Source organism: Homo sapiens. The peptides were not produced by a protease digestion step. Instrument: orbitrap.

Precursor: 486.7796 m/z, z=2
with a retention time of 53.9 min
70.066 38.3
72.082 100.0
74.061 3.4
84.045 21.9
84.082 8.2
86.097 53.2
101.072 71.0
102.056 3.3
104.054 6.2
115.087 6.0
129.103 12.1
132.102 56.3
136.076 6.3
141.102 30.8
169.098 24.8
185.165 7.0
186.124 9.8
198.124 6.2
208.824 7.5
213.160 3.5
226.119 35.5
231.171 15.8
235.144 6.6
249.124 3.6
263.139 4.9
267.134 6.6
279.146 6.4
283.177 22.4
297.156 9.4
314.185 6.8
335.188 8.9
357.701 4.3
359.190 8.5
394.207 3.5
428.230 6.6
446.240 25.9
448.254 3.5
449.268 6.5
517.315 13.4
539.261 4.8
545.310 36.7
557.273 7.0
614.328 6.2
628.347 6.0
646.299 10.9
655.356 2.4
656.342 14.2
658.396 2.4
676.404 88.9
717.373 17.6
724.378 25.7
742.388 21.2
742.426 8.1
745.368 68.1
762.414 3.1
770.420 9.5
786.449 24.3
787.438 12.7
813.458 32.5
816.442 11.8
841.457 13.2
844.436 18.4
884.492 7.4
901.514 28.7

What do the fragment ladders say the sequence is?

The precursor ion (m/z 486.7796, charge 2+) has a neutral mass of 971.545 Da.

The y series goes from the C-terminus, and its starting value is water plus a proton (19.018):
y1 132.102: +113.084 = L/I
y2 231.171: +99.069 = V
y? 676.404: +445.233 = a gap that this step does not resolve
y? 901.514: +225.110 = a gap that could be P + Q
Delta (MH+ - last y): 71.04 = A

Series: b; read from: N-terminus; start: a proton (1.007):
b2 169.098: +168.091 = a gap that could be A + P
b3 297.156: +128.058 = Q
b4 394.207: +97.051 = P
b? 742.388: +348.181 = a gap that this step does not resolve
b? 841.457: +99.069 = V
Delta (MH+ - H2O - last b): 113.08 = L/I

Given the precursor mass, the b ion at 169.098 and the y ion at 901.514 break bonds that are 97.05 apart: P

That gives APQP[348.181]VL; these steps do not settle the rest. Leu and Ile weigh the same, so both are written L.

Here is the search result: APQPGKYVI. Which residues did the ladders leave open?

348.181 Da is GKY, whose residues add up to 348.180.
Whole peptide: calculated 971.544 Da, measured 971.545.

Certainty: high, 99%
Peak labels: 72.082 = Imm-V | 676.404 = y6 | 101.072 = Imm-Q | 132.102 = y1 | 86.097 = Imm-L/I | 70.066 = Imm-P | 545.310 = PGKYV internal | 226.119 = PQ internal | 813.458 = a8 | 141.102 = a2 | 901.514 = y8 | 446.240 = PGKY internal | 724.378 = b7-H2O | 169.098 = b2 | 283.177 = PGK internal | 84.045 = Imm-Q-NH3 | 742.388 = b7 | 231.171 = y2 | 841.457 = b8 | 787.438 = y7-NH3 | 186.124 = GK internal | 297.156 = b3 | 84.082 = Imm-K-NH3 | 884.492 = y8-NH3 | 235.144 = YV-CO internal | 279.146 = b3-H2O | 136.076 = Imm-Y | 198.124 = PQ-CO internal | 263.139 = YV internal | 394.207 = b4 | 448.254 = GKYV internal | 213.160 = y2-H2O